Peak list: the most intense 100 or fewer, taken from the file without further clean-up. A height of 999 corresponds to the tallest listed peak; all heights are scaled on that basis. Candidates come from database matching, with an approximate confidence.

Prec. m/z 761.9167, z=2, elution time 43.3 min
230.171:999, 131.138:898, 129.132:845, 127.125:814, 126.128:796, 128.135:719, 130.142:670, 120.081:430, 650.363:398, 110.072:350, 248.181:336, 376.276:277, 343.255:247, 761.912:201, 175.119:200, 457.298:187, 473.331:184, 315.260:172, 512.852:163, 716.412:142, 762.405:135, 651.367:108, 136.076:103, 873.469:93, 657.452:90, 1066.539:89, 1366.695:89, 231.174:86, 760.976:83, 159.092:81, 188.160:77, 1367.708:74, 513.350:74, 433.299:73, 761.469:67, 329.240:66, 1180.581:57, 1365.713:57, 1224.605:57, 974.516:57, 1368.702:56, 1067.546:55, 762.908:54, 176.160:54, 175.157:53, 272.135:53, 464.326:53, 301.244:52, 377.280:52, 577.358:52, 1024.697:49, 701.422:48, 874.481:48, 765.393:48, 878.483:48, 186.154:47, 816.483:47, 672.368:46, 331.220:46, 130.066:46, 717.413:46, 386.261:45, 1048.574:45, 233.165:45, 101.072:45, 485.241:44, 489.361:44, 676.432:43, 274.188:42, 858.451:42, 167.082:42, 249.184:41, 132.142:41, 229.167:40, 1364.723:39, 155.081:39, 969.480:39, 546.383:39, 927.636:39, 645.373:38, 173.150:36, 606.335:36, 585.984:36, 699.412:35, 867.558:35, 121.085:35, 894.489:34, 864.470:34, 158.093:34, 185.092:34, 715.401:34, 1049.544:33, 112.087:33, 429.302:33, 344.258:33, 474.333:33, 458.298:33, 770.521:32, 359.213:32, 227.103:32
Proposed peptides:
#1 [TMT6plex]-LNPFGN[Deamidated]TFLNR (99%)
Modified residues: a TMT 6/10/11-plex tag on the N-terminus and deamidation on N6 | Elemental formula: C67[13C]4H108N17[15N]O19 | Precursor mass error: +3.0 ppm | Matched intensity: 65% | Bond coverage: 8 of 10 | Species: Homo sapiens | Measured neutral mass: 1521.819 Da | Order not fixed by the main ion series: F8-N10
Assignments:
  175.119 y1
  650.363 y5
  765.393 y6
  969.480 y8
  485.241 y8++
  1066.539 y9
  1180.581 y10
  343.255 b1
  457.298 b2
  701.422 b4
  873.469 b6
  974.516 b7
  158.093 y1-NH3
  272.135 y2-NH3
  315.260 a1
  429.302 a2
  761.912 precursor++
  112.087 imm R-NH3
  120.081 imm F
  230.171 intact tag
  126.128 tag reporter
  127.125 tag reporter
  128.135 tag reporter
  129.132 tag reporter
  130.142 tag reporter
  131.138 tag reporter
  121.085 imm F 13C
  132.142 tag reporter 13C
  231.174 intact tag 13C
  344.258 b1 13C
  458.298 b2 13C
  651.367 y5 13C
  1067.546 y9 13C

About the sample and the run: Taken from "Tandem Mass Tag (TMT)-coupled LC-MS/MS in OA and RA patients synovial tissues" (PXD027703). Sample organism: Homo sapiens. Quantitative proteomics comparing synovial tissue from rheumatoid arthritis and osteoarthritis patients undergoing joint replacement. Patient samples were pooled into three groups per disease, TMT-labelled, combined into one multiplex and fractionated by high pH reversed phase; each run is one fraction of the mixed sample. Sample conditions: run type: fraction series; material: synovial tissue; mixed groups: rheumatoid arthritis pools and osteoarthritis pools; extract: high pH reversed-phase peptide fraction. Protein cleavage by trypsin. Peptides were fragmented with HCD and the spectra were recorded on Q Exactive.